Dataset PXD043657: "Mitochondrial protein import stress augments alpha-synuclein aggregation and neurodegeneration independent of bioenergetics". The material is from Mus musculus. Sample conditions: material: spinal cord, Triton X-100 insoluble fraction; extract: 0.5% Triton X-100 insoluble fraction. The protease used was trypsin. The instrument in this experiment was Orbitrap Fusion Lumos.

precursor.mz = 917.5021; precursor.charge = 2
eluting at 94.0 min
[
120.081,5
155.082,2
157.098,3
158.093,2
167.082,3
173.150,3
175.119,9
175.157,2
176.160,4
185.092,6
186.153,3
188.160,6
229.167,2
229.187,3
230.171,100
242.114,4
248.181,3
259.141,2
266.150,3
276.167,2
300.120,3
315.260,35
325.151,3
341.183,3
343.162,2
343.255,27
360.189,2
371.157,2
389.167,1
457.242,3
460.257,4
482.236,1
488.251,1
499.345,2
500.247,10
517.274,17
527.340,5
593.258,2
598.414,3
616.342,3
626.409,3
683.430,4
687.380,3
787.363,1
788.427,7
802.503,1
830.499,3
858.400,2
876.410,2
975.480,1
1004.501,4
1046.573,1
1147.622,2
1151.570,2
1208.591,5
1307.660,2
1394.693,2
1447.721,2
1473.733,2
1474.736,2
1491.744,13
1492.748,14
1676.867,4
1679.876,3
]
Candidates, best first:
1. [TMT6plex]-LPSVGFSETAVPGSTR [very strong, 99%]
Chemical formula: C78[13C]4H133N20[15N]O26 | Theoretical neutral mass: 1832.9835 Da | Mass error: +3.3 ppm | Bond coverage: 12 of 15 | Protein match: Periaxin (Prx, O55103) | Protein's organism: Mus musculus | Order not fixed by the main ion series: S7-E8, P12-S14
Ions assigned:
120.081 imm(F)
155.082 int. PG
157.098 int. VG
158.093 y1-NH3
167.082 int. PS-H2O
175.119 y1
185.092 int. PS
230.171 cleaved tag
242.114 int. PGS
259.141 y2-NH3
276.167 y2
315.260 a1
341.183 int. PSVG
343.162 int. PGST
343.255 b1
389.167 int. SETA
488.251 int. PSVGF
499.345 a3
500.247 y5-NH3
517.274 y5
527.340 b3
598.414 a4
616.342 y6
626.409 b4
683.430 b5
687.380 y7
788.427 y8
802.503 a6
830.499 b6
1004.501 y10
1046.573 b8
1147.622 b9
1151.570 y11
1208.591 y12
1307.660 y13
1394.693 y14
1473.733 y15-H2O
1474.736 y15-H2O+i
1491.744 y15
1492.748 y15+i